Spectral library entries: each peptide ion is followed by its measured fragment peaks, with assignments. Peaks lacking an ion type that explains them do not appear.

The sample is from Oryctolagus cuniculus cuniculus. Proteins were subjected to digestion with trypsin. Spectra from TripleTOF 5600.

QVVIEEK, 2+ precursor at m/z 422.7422
[129.102,54.2] [y1-H2O]
[130.085,12.6] [y1-NH3]
[147.115,21.1] [y1]
[185.167,16.9] [internal VI-CO]
[210.123,57.8] [b2-H2O]
[213.162,25.3] [internal VI]
[258.146,58.6] [y2-H2O]
[309.182,28.9] [y5²⁺]
[342.203,20.5] [internal VIE]
[387.191,100.0] [y3-H2O]
[388.177,12.6] [y3-NH3]
[405.191,47.9] [y3]
[413.730,65.7] [precursor-H2O²⁺]
[440.279,4.2] [b4]
[518.280,87.0] [y4]
[551.328,21.3] [b5-H2O]
[617.356,71.1] [y5]
[680.359,8.4] [b6-H2O]
Estimated confidence: 0.85

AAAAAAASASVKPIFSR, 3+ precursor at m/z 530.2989
[115.087,36.6] [a2]
[143.083,61.0] [b2]
[159.077,6.4] [internal AS]
[175.120,6.5] [y1]
[183.150,6.5] [internal PI-CO]
[211.142,10.7] [internal PI]
[212.105,15.0] [internal AAS-H2O]
[214.120,58.6] [b3]
[228.098,9.5] [internal SAS-H2O]
[230.115,6.6] [internal AAS]
[245.125,6.8] [y2-NH3]
[246.111,5.6] [internal SAS]
[257.159,10.2] [a4]
[262.151,3.6] [y2]
[285.156,22.2] [b4]
[301.151,4.1] [internal AAAS]
[317.147,3.5] [internal ASAS]
[356.190,4.0] [b5]
[358.211,7.9] [internal PIF]
[392.196,8.0] [y3-NH3]
[409.220,8.1] [y3]
[522.305,6.7] [y4]
[602.327,13.4] [y5-NH3]
[619.357,100.0] [y5]
[729.444,3.2] [y6-H2O]
[730.431,4.6] [y6-NH3]
[747.447,55.4] [y6]
[846.521,25.3] [y7]
[916.531,2.9] [y8-NH3]
[933.550,58.2] [y8]
[1004.591,23.3] [y9]
[1091.624,45.2] [y10]
[1162.659,20.7] [y11]
[1233.700,20.5] [y12]
[1304.732,9.8] [y13]
[1375.774,6.4] [y14]
[1446.807,4.1] [y15]
Estimated confidence: 0.99